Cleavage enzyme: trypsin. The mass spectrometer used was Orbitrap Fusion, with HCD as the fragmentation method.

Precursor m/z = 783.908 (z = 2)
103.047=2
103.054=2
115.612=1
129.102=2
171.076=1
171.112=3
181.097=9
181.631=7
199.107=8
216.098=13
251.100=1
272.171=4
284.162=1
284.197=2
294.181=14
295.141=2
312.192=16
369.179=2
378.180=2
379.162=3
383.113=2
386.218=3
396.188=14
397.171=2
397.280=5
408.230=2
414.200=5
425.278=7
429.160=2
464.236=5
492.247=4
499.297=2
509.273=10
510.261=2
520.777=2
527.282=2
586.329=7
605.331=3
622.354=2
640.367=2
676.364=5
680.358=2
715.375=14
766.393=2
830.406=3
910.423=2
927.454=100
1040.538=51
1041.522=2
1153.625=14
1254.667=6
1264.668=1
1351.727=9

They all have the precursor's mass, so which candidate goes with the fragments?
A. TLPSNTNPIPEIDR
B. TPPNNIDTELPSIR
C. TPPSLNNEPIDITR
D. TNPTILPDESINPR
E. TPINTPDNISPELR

The answer is D.

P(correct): 0.99
Explained peaks: {"171.112": "internal-PT-CO", "181.097": "internal-PT-H2O", "199.107": "internal-PT", "216.098": "b2", "272.171": "y2", "294.181": "internal-PTI-H2O", "295.141": "b3-H2O", "312.192": "internal-PTI", "386.218": "y3", "396.188": "b4-H2O", "397.171": "b4-NH3", "414.200": "b4", "425.278": "internal-PTIL", "429.160": "internal-PDES", "464.236": "y8^2+", "499.297": "y4", "509.273": "b5-H2O", "510.261": "b5-NH3", "520.777": "y9^2+", "527.282": "b5", "586.329": "y5", "622.354": "b6-H2O", "640.367": "b6", "676.364": "y12^2+", "715.375": "y6", "830.406": "y7", "910.423": "y8-NH3", "927.454": "y8", "1040.538": "y9", "1153.625": "y10", "1254.667": "y11", "1351.727": "y12"}